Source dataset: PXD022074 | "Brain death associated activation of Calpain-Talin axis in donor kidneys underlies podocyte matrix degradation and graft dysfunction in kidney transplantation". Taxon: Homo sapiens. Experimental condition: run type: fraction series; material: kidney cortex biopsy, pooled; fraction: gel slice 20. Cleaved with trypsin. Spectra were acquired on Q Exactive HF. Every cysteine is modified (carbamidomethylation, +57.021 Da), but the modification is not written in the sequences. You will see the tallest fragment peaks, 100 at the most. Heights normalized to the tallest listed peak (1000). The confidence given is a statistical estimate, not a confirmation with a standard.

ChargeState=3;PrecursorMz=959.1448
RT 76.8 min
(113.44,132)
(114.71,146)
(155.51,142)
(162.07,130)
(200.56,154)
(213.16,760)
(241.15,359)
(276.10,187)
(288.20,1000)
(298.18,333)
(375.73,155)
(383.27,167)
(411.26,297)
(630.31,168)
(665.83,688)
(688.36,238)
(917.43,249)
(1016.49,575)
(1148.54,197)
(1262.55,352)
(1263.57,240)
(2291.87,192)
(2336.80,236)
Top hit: (+26)-TLGLYGKDQQEAALVDMVNDGVEDLR (confidence 0.40)
Peak annotations: 288.20 (y2) | 213.16 (a2) | 665.83 (b12^2) | 1016.49 (y9) | 241.15 (b2) | 1262.55 (y11) | 298.18 (b3) | 411.26 (b4) | 917.43 (y8) | 688.36 (y6) | 630.31 (b11^2)